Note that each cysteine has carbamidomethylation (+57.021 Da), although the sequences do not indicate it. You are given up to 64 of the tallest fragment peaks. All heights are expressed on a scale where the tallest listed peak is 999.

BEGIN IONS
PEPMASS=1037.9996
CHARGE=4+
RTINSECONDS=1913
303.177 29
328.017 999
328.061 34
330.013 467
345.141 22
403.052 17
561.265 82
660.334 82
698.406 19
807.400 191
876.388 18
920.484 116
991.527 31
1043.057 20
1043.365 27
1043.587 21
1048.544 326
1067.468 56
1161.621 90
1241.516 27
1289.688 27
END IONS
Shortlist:
#1 AGGGTNNEDDLTLGGKEQNFDPATITNEQLGALFVEEQR (90%)
Error: +3.0 ppm | Share of listed intensity explained: 40% | Bond coverage: 10 of 38 | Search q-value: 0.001 | Neutral mass: 4147.969 Da
Ions assigned:
303.18: y2
561.27: y4
660.33: y5
807.40: y6
920.48: y7
991.53: y8
1048.54: y9
1161.62: y10
1289.69: y11
1067.47: b21^2
1241.52: b13-NH3
345.14: internal TNE

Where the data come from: Enzyme used for proteolysis: trypsin. Acquired on Q Exactive HF with HCD.